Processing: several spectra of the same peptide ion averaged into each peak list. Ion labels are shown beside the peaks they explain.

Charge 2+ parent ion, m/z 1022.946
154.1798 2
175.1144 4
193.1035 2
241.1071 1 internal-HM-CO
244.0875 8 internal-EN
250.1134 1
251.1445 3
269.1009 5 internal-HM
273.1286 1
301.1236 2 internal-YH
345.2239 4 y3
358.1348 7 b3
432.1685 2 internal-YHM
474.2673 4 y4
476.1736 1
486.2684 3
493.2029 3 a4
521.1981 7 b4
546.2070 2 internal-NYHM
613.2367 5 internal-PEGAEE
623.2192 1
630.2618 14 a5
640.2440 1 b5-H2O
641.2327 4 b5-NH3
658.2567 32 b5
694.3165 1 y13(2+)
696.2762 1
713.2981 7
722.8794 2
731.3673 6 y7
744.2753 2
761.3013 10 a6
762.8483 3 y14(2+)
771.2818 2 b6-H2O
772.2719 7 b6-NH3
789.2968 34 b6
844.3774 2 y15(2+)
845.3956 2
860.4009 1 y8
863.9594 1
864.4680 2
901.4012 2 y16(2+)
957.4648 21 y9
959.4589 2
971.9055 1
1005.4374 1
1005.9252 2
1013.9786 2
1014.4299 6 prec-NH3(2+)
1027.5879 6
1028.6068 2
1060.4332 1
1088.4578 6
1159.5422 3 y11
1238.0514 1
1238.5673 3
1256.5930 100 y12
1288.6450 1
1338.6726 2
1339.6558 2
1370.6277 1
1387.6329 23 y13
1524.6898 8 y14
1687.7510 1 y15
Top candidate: NENYHMPAMPEGAEEGIR
Probability correct: 99%
Modified residues: none
Molecular formula: C85H129N25O30S2
Protein match: Pyruvate dehydrogenase E1 component (aceE, P0AFG8)
Location: 694-711
Protein's organism: Escherichia coli

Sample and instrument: The sample originates from Escherichia coli. Fragmentation technique: HCD.